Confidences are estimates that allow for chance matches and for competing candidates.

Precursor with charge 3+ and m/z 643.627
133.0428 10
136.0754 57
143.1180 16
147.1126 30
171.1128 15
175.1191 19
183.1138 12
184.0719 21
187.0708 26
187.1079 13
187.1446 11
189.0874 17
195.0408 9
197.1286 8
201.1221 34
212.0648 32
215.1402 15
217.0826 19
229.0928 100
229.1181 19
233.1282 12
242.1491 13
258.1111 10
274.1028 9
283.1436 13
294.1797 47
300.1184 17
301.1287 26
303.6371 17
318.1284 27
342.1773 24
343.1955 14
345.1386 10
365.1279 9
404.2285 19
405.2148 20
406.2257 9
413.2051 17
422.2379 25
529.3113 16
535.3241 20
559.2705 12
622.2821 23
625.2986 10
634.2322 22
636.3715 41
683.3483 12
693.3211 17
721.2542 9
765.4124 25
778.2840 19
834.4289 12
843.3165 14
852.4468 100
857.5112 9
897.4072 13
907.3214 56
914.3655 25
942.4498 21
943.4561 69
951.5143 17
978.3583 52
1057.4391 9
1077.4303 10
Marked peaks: 147.1126 y1 +K, 294.1797 y2 +F, 422.2379 y3 +Q, 535.3241 y4 +L, 636.3715 y5 +T, 765.4124 y6 +E, 852.4468 y7 +S, 951.5143 y8 +V, 301.1287 b2 +YH, 634.2322 b5 +M[Oxidation]DA, 721.2542 b6 +S, 778.2840 b7 +G, 907.3214 b8 +E, 978.3583 b9 +A, 1077.4303 b10 +V, 404.2285 y3-H2O, 405.2148 y3-NH3, 834.4289 y7-H2O, 914.3655 b9-CH4SO, 143.1180 internal AV-CO, 171.1128 internal AV, 187.0708 internal DA, 187.1079 internal VS, 187.1446 internal TL-CO, 189.0874 internal SE-CO, 197.1286 internal TL-H2O, 215.1402 internal TL, 217.0826 internal SE, 242.1491 internal LQ, 274.1028 internal DAS, 300.1184 internal SET-H2O, 318.1284 internal SET, 343.1955 internal TLQ, 345.1386 internal ASGE, 136.0754 imm(Y)
Sequence: YHM[Oxidation]DASGEAVSETLQFK, 0.99
Mods: oxidation on M3
Chemical formula: C83H125N21O30S
Share of listed intensity explained: 59%
Bond coverage: 13 of 16
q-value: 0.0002
Protein: SURP and G-patch domain-containing protein 2 (SUGP2, Q8IX01)
Location: 22-38
Residues the ladder does not order: Y1-H2, M3-A5

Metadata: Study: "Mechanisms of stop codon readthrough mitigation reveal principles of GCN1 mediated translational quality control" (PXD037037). The study covers Caenorhabditis elegans and Homo sapiens. Protease used: trypsin. The instrument was Q Exactive HF, and the fragmentation method was HCD.